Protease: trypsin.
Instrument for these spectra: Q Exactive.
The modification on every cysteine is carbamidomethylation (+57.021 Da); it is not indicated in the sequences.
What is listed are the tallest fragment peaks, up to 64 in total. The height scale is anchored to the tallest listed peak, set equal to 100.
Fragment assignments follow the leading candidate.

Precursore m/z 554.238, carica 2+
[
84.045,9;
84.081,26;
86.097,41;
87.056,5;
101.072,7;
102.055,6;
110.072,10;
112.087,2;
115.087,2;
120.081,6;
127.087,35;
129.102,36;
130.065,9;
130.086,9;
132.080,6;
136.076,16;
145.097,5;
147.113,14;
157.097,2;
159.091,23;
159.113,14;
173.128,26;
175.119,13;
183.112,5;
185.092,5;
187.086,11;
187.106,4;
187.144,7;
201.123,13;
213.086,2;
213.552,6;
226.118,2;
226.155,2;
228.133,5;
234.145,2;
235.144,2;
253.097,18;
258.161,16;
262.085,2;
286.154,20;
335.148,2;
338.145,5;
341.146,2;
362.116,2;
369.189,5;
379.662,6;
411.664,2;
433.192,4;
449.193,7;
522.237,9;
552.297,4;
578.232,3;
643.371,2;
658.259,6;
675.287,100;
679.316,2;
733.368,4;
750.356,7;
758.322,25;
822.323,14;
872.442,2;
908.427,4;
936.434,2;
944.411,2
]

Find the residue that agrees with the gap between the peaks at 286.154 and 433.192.
The separation is 147.038, consistent with methionine (M) with oxidation at residue mass 147.035.

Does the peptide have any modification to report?
Modified: yes (oxidation on M3).

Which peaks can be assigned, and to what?
- 175.119: y1 +R
- 335.148: y2 +C
- 449.193: y3 +N
- 578.232: y4 +E
- 675.287: y5 +P
- 338.145: y5++
- 822.323: y6 +M[+15.9949]
- 411.664: y6++
- 286.154: b2 +VW
- 433.192: b3 +M[+15.9949]
- 658.259: y5-NH3
- 758.322: y6-CH4SO
- 379.662: y6-CH4SO++
- 369.189: b3-CH4SO
- 258.161: a2
- 522.237: parent-CH4SO++
- 341.146: internal PEN
- 84.045: immonium E-H2O
- 87.056: immonium N
- 102.055: immonium E
- 112.087: immonium R-NH3
- 159.091: immonium W

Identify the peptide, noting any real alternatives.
{"VWM[+15.9949]PENCR": "99%"}